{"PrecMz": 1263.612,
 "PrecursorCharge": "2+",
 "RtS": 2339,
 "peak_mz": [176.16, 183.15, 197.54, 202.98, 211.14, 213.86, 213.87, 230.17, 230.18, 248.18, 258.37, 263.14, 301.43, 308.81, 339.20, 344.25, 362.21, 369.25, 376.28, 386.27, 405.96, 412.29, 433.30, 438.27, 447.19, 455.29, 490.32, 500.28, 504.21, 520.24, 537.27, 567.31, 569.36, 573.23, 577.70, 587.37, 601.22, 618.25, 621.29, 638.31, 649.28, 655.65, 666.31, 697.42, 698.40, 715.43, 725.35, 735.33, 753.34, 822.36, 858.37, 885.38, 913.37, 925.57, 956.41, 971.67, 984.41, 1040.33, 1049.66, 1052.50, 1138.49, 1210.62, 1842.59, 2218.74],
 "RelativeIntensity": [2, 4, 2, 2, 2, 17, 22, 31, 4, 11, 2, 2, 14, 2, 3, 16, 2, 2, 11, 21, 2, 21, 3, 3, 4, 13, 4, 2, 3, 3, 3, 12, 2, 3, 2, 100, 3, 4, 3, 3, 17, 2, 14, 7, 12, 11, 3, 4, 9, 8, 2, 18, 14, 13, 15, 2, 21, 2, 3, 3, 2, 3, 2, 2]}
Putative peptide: (+229.16)-RC(+47.98)ESC(+57.02)APGYEGNPIQPGGK(+229.16)
P(correct): 90%
Mods: a TMT 6/10/11-plex tag on the N-terminus, trioxidation on C2, carbamidomethylation on C5 and a TMT 6/10/11-plex tag on K19 | Elemental formula: C99[13C]8H170N28[15N]2O36S2 | Calculated monoisotopic mass: 2525.2045 Da | Share of listed intensity explained: 64% | Precursor neutral mass: 2525.209 Da | Order not fixed by the main ion series: P7-G8, Y9-N12, P13-I14
Peaks accounted for:
183.15,internal PI-CO
211.14,internal PI
230.17,whole tag
339.20,internal PIQ
376.28,y1
386.27,b1
433.30,y2
447.19,internal PGYE
490.32,y3
504.21,internal PGYEG
520.24,b2-NH3
537.27,b2
569.36,y4-H2O
587.37,y4
618.25,internal PGYEGN
638.31,a3
649.28,b3-NH3
666.31,b3
698.40,y5-NH3
715.43,y5
725.35,a4
735.33,b4-H2O
753.34,b4
885.38,a5
913.37,b5
925.57,y7
956.41,a6
984.41,b6
1138.49,b8

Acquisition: The biological material was derived from Mus musculus. Peptides were produced with trypsin as the protease. The measurements used Q Exactive HF as the mass spectrometer and HCD for fragmentation.